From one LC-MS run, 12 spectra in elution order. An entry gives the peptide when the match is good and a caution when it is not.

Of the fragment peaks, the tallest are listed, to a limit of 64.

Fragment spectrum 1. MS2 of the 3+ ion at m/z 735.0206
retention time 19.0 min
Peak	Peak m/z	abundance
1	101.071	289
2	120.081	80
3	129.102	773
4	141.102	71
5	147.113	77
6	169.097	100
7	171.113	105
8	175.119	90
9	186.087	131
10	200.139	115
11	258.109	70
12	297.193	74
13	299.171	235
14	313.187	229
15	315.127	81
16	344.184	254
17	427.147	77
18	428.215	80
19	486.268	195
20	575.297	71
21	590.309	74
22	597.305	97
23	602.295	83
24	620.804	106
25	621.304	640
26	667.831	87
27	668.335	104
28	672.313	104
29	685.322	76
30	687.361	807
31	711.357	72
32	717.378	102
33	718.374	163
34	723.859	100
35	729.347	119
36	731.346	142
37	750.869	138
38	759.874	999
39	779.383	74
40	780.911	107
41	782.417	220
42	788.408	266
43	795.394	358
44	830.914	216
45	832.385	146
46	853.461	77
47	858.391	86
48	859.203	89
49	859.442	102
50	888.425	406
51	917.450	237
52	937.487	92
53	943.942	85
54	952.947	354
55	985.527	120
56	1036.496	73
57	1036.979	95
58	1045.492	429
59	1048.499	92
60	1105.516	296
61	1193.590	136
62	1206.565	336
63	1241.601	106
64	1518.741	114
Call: IGQEDAAPSKTGMETPAC[Propionamide]GLR, 70%
Neutral mass: 2202.040 Da
Labelled peaks:
y14 2+ 759.874
y6 687.361
y20 2+ 1045.492
y17 2+ 888.425
y15 2+ 795.394
y18 2+ 952.947
y11 1206.565
y10 1105.516
imm. Q 101.071
y7 788.408
y6 2+ 344.184
y8 917.450
b3 299.171
int. PSK 313.187
y16 2+ 830.914
y14-H2O 2+ 750.869
int. GQ 186.087
prec-NH3 3+ 729.347
y14 1518.741
b2 171.113
y12 2+ M+1 668.335
int. AP 169.097
y20-NH3 2+ 1036.979
y9 1048.499
y1 175.119
y12 2+ 667.831
y18-H2O 2+ 943.942
int. PSKTGM 602.295
b4 428.215
b7 685.322
y5 590.309
int. AP-CO 141.102
int. QE 258.109

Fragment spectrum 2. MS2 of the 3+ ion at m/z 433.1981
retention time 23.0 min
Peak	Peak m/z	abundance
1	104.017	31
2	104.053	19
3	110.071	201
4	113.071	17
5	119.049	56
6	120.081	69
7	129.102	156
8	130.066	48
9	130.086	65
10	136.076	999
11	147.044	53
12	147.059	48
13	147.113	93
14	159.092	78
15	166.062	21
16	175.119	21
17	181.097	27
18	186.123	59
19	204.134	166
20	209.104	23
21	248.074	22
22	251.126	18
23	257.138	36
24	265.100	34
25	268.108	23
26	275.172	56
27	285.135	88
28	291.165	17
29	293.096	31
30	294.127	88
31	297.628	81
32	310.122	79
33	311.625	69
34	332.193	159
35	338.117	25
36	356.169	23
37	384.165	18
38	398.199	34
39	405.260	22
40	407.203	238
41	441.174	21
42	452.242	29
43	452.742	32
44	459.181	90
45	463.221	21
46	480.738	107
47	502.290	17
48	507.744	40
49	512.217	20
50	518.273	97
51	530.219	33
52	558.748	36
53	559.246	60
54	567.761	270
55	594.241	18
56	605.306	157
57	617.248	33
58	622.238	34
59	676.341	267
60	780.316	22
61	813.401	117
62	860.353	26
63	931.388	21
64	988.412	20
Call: YC[Propionamide]FHASWGAGK, 90%
Modifications: propionamide on C2 | Formula: C60H80N16O15S | Share of listed intensity explained: 80% | Bond coverage: 10 of 10 | Source protein: GreA/GreB family elongation factor (Amuc_0531, B2UNZ9) | Neutral mass: 1296.572 Da
Labelled peaks:
imm. Y 136.076
y10 2+ 567.761
y7 676.341
y8 2+ 407.203
imm. H 110.071
y2 204.134
y4 332.193
y6 605.306
y1-H2O 129.102
y8 813.401
y9 2+ 480.738
y5 518.273
y1 147.113
int. C[Propionamide]FH 459.181
int. FH 285.135
a2 310.122
imm. W 159.092
imm. F 120.081
b4 2+ 311.625
y1-NH3 130.086
y10-NH3 2+ 559.246
y2-H2O 186.123
y3 275.172
int. FH-CO 257.138
b4 622.238
y8-H2O 2+ 398.199
int. C[Propionamide]FHA 530.219
b2 338.117
int. FHA 356.169
int. HA 209.104
b6 780.316
y5-NH3 2+ 251.126

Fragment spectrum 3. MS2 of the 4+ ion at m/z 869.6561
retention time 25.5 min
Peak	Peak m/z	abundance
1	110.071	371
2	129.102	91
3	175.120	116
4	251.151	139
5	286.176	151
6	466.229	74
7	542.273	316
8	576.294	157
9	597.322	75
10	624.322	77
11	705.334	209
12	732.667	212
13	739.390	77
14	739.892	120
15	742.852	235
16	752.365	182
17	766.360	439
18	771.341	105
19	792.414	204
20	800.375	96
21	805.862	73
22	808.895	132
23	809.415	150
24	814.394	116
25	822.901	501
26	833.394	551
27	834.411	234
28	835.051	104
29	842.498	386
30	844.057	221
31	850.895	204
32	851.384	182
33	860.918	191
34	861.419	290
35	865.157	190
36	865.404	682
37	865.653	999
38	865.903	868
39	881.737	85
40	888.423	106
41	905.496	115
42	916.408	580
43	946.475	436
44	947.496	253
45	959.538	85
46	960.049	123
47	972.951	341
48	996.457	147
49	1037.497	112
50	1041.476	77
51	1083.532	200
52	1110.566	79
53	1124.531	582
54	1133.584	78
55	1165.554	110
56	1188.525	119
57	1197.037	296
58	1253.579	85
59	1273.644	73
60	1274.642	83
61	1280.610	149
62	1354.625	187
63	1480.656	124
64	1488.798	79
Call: MGLYDRAMVKDNHLMTDGNTEHLQEC[Propionamide]INR, 70%
Neutral mass: 3474.595 Da
Labelled peaks:
prec-NH3 4+ M+1 865.653
prec-NH3 4+ M+2 865.903
prec-NH3 4+ 865.404
y15 2+ 916.408
y6 833.394
b14 2+ 822.901
b13 2+ 766.360
y7 946.475
imm. H 110.071
y16 2+ 972.951
y8 2+ 542.273
b21 2+ 1197.037
y12 2+ 742.852
b22 3+ 844.057
y18 3+ 732.667
y5 705.334
y14 2+ 850.895
y8 1083.532
prec-H2O 4+ 865.157
y4 576.294
b11 1280.610
b17 2+ 996.457
int. HL 251.151
b21-NH3 2+ 1188.525
b14-NH3 2+ 814.394
y1 175.120
b9 1037.497
b15 2+ 888.423
y13 2+ 800.375
b23 3+ 881.737
y17 2+ 1041.476

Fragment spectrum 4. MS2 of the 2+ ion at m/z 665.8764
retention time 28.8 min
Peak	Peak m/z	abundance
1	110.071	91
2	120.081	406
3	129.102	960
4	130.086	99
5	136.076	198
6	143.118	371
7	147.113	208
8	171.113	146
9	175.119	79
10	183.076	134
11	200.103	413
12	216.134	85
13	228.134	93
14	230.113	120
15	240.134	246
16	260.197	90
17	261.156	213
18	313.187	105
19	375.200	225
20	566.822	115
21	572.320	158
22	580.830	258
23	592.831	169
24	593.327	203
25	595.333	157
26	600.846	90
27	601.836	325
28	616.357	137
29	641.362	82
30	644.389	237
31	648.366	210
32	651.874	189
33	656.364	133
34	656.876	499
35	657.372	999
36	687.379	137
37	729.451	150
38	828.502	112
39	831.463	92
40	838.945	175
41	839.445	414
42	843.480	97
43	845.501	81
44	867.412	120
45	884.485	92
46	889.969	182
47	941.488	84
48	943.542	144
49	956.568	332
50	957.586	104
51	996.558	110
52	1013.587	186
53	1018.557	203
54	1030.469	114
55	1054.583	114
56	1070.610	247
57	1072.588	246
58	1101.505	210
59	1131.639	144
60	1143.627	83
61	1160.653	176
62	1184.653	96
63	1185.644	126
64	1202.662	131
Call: GLFGIRPSKNNK, 90%
Modifications: none | Formula: C59H99N19O16 | Share of listed intensity explained: 53% | Bond coverage: 8 of 11 | Source protein: RNP-1 like RNA-binding protein (Amuc_0967, B2UQR4) | Neutral mass: 1329.738 Da
Labelled peaks:
prec-NH3 2+ 657.372
y1-H2O 129.102
prec-H2O 2+ 656.876
imm. F 120.081
a2 143.118
b9 956.568
y10 2+ 580.830
b10 1070.610
b6 644.389
b4 375.200
y2 261.156
y1 147.113
b11 2+ M+1 593.327
y9 1013.587
y10 1160.653
b11 2+ 592.831
y5-H2O 572.320
b2 171.113
y6 687.379
y9-NH3 996.558
int. PSK 313.187
y1-NH3 130.086
y7 843.480
b11 1184.653
int. SK 216.134
y10-NH3 1143.627

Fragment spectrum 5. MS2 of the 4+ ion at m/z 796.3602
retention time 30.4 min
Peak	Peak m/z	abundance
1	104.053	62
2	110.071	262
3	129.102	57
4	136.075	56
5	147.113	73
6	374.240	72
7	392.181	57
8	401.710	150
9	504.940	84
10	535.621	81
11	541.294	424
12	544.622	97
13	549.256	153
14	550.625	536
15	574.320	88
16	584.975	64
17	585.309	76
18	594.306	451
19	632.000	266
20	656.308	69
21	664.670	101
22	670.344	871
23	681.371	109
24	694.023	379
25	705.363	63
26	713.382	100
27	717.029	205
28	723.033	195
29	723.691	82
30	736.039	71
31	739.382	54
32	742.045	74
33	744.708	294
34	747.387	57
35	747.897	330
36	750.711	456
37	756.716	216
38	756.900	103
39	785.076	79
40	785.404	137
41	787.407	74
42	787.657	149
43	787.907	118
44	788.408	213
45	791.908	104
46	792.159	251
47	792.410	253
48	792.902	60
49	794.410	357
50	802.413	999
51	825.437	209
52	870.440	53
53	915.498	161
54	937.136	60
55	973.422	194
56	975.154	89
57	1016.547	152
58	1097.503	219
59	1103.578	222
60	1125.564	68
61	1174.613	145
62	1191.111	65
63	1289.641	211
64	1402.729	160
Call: DENDRLTEPYETMYVEVPDEHANGVMK at M+1, 60%
Neutral mass: 3181.412 Da (M+1 peak)
Labelled peaks:
imm. H 110.071
y10 1097.503
b8 973.422
y10 2+ 549.256
y1 147.113
imm. M 104.053
y1-H2O 129.102
imm. Y 136.075

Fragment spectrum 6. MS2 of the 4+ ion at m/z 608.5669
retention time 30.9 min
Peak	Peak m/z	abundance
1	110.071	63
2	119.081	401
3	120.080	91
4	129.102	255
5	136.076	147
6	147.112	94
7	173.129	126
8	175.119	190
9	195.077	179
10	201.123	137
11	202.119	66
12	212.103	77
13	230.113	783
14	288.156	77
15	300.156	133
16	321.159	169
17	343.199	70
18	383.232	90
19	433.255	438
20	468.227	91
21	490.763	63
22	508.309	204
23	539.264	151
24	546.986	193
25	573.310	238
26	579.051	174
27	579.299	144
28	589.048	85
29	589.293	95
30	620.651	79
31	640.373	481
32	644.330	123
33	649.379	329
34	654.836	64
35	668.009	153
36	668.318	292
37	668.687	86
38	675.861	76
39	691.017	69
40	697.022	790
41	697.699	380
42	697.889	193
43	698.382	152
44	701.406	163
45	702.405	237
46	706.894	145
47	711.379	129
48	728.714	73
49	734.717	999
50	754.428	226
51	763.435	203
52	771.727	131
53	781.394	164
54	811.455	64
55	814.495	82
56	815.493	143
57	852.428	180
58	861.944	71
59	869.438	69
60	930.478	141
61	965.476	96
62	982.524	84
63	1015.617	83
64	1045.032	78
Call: TQISAAHTREQLDKAIEAFC[Propionamide]K, 90%
Modifications: propionamide on C20 | Formula: C104H171N31O34S | Share of listed intensity explained: 45% | Bond coverage: 14 of 20 | Source protein: 2-amino-3-ketobutyrate coenzyme A ligase (kbl, B2ULD3) | Neutral mass: 2430.238 Da
Labelled peaks:
y19 3+ 734.717
y18 3+ 697.022
b2 230.113
y5 668.318
y1-H2O 129.102
y7 852.428
y2 321.159
y6 781.394
y17 3+ 668.009
y4 539.264
y15 2+ 930.478
int. IS 201.123
int. IS-CO 173.129
y16 3+ 644.330
y1 147.112
imm. F 120.080
y3 468.227
b18 2+ 982.524
y15 3+ 620.651
y18 2+ 1045.032
b2-H2O 212.103
y14 2+ 861.944
b3 343.199
a2 202.119
imm. H 110.071
y8 2+ 490.763

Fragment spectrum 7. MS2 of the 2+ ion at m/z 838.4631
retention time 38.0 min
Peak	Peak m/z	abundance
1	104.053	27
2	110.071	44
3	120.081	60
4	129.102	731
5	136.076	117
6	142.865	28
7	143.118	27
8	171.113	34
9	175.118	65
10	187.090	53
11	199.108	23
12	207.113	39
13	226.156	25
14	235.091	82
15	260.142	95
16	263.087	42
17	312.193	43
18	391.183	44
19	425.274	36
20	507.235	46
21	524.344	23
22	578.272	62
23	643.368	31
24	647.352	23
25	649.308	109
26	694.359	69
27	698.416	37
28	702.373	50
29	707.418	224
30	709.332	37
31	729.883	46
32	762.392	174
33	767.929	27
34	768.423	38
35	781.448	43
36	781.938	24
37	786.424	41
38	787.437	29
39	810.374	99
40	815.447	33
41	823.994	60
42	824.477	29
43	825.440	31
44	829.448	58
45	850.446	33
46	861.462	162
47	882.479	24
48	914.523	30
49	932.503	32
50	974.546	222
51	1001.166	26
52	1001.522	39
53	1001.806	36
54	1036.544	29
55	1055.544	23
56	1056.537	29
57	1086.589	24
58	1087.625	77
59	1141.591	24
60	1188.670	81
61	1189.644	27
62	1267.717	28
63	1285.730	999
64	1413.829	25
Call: not identified
Neutral mass: 1674.912 Da

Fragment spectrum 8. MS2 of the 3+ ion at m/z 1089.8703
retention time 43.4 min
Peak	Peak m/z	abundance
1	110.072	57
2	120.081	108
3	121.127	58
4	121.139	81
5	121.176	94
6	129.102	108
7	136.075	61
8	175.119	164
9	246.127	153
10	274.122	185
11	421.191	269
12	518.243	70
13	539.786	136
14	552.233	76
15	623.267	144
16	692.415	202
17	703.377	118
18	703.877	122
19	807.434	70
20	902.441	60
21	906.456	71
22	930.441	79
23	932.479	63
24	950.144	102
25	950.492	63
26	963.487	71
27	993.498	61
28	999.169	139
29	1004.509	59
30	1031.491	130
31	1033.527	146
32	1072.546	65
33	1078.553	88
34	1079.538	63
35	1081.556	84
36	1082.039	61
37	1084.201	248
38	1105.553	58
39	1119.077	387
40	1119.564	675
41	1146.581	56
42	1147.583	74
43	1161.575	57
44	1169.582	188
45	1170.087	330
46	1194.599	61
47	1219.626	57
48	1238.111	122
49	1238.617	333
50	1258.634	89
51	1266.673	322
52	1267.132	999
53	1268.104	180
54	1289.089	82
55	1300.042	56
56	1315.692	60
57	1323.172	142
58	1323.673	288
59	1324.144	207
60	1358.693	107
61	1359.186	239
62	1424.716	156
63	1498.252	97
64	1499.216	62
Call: C[Propionamide]VFMAIGHTPNTSFLGDLVDRDDAGYIIR, 40%
Neutral mass: 3266.589 Da
Labelled peaks:
y20 2+ 1119.077
y22 2+ M+1 1238.617
y21 2+ M+1 1170.087
y24 2+ M+1 1323.673
b3 421.191
prec-NH3 3+ 1084.201
y25 2+ M+1 1359.186
y6 692.415
y21 2+ 1169.582
b2 274.122
y1 175.119
a2 246.127
b5 623.267
y24 2+ 1323.172
y9 2+ 539.786
b9 1031.491
y12 2+ M+1 703.877
y22 2+ 1238.111
y12 2+ 703.377
imm. F 120.081
y25 2+ 1358.693
y9 1078.553
b8 930.441
b4 552.233
y7 807.434
imm. Y 136.075
a8 902.441
y18-H2O 2+ 1004.509
imm. H 110.072

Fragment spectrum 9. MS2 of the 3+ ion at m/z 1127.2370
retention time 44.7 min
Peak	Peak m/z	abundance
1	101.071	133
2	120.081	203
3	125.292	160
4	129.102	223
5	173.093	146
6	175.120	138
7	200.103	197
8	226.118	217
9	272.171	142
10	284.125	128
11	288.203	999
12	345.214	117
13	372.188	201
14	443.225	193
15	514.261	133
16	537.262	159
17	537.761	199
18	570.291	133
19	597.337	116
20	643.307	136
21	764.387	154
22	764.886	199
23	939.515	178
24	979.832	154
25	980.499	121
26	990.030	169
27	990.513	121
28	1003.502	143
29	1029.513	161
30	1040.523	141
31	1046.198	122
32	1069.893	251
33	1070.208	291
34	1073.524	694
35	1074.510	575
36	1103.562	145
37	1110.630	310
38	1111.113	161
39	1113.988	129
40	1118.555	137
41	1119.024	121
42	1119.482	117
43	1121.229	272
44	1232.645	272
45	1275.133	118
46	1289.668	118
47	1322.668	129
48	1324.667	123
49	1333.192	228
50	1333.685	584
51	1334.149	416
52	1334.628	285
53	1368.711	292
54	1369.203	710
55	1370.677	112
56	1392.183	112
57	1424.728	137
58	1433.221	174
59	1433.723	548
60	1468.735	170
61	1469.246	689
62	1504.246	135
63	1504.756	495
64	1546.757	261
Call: ATAQAAEASDEDLKTYYN[Deamidated]LIRDQLTPPDLR, 65%; or ATAQAAEASDEDLKTYYNLIRDQLTPPDLR at M+1, 15%; or ATAQAAEASDEDLKTYYNLIRDQ[Deamidated]LTPPDLR, 10%
Deamidation and a 13C precursor both add about 1 Da.
Source protein: PpiC-type peptidyl-prolyl cis-trans isomerase (Amuc_0167, B2ULW7) | Neutral mass: 3378.689 Da
Labelled peaks for the leading candidate:
y2 288.203
y23 2+ 1369.203
y25 2+ 1469.246
y22 2+ 1333.685
y24 2+ 1433.723
y26 2+ 1504.756
y20 2+ 1232.645
prec-H2O 3+ 1121.229
b28 2+ 1546.757
b3-H2O 226.118
b4 372.188
int. AQ 200.103
b5 443.225
y8 939.515
y16 2+ 990.030
b2 173.093
y1 175.120
y24-H2O 2+ 1424.728
b7 643.307
b6 514.261
imm. Q 101.071
y22-H2O 2+ 1324.667
y27 3+ 1046.198
y5 597.337
b25 2+ 1392.183

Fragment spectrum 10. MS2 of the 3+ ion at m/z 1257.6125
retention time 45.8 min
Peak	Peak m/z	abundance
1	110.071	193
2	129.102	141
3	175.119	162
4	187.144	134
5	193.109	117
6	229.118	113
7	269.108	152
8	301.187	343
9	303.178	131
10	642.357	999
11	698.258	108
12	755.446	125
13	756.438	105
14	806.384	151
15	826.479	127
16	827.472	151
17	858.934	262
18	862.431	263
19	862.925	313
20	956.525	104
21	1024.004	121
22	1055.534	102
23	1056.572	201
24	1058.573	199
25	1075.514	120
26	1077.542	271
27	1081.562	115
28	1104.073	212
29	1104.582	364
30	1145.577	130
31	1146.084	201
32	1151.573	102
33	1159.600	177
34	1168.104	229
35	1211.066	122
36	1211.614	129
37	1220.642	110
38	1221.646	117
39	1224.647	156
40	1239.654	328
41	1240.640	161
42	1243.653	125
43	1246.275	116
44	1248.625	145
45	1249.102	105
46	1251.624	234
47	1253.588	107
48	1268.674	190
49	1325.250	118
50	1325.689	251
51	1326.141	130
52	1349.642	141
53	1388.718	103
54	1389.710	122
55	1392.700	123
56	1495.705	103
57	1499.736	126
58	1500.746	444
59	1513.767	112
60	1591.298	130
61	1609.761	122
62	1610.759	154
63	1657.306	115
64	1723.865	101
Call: HMQDADALSVRESVALPLN[Deamidated]LEMGNTPEMVDFALR, 50%
Neutral mass: 3769.816 Da
Labelled peaks:
y9 1077.542
b16 2+ 862.431
prec-H2O 3+ 1251.624
b21 2+ 1146.084
imm. H 110.071
y1 175.119
b15 1610.759
b2 269.108
y12 1349.642
b22 2+ 1211.614
y25-H2O 2+ 1392.700
y14 1609.761
b20 2+ 1081.562
b6 698.258
b16 1723.865

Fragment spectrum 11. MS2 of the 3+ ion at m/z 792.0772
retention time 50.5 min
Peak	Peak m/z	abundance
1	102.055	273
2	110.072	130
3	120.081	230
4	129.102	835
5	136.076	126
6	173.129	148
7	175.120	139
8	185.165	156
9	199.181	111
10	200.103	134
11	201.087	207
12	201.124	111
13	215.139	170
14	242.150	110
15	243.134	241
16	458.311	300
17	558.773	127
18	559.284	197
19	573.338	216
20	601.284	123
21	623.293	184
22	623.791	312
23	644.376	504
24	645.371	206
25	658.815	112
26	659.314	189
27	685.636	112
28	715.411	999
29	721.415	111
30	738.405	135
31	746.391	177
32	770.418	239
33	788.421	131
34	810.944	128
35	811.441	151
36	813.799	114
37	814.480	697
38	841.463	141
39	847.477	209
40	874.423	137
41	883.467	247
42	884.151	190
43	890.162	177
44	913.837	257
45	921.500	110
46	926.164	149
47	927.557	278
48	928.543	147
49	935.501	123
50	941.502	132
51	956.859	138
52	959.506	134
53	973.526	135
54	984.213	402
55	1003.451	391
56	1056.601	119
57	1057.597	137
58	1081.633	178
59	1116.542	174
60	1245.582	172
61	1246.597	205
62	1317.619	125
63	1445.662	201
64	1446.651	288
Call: SSRIDWEELEAELVAADIGIR at M+2, 99%
Modifications: none | Formula: C103H166N28O36 | Share of listed intensity explained: 43% | Bond coverage: 12 of 20 | Source protein: Signal recognition particle-docking protein FtsY (Amuc_0425, B2UNF1) | Neutral mass: 2373.210 Da (M+2 peak)
Labelled peaks:
y7 715.411
y8 814.480
y6 644.376
b8 1003.451
b10 2+ M+1 623.791
y4 458.311
y9 927.557
imm. E 102.055
y5 573.338
b12 1445.662
b5 559.284
b11 2+ M+1 659.314
b10 2+ 623.293
b9 1116.542
b10 1245.582
y1 175.120
y10 M+1 1057.597
b9 2+ 558.773
y10 1056.601
b11 2+ 658.815
int. VAA 242.150

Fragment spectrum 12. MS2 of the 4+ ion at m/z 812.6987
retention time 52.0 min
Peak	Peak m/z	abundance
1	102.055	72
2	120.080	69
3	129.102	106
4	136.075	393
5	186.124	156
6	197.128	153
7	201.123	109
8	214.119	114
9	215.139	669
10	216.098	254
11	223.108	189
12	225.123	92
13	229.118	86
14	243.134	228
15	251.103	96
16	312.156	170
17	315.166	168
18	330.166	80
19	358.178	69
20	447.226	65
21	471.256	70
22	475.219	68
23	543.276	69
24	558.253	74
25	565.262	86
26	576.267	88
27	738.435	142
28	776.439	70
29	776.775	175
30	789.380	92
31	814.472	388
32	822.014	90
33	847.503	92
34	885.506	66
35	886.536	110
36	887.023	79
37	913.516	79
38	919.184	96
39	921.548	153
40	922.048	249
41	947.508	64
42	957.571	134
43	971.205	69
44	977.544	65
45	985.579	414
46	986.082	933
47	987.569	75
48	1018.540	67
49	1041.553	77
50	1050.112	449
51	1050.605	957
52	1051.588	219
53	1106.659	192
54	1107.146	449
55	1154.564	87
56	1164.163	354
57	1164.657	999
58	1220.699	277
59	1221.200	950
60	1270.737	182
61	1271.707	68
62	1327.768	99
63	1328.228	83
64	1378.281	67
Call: ELSYTNVLDIEGAAELITQ[Deamidated]FRRPTVGILK, 80%
Neutral mass: 3246.766 Da
Labelled peaks:
y21 2+ 1164.657
y19 2+ 1050.605
y22 2+ 1221.200
y18 2+ 986.082
a2 215.139
y20 2+ 1107.146
imm. Y 136.075
y22 3+ 814.472
int. TN 216.098
y16 2+ 922.048
b2 243.134
int. SY-CO 223.108
y23 2+ 1270.737
y21 3+ 776.775
b3-H2O 312.156
int. NV-CO 186.124
y20 3+ 738.435
y17 2+ 957.571
int. NV 214.119
y15 2+ 886.536
int. LS 201.123
y1-H2O 129.102
y24 2+ 1327.768
int. SY 251.103
y25 3+ 919.184
y23 3+ 847.503
b2-H2O 225.123
b7-H2O 789.380
y14 2+ 822.014
b5-H2O 576.267
int. LD 229.118
b3 330.166
a1 102.055
imm. F 120.080
b4-H2O 475.219
y25 2+ 1378.281
y24 3+ 885.506

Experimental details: The sample analysed here came from Akkermansia muciniphila ATCC BAA-835. Experimental condition: strain: MucT (ATCC BAA-835); material: cells; medium: basal medium; treatment: vehicle control; time: 12 h. The digestion used trypsin. Data were collected with HCD fragmentation on Orbitrap Exploris 480.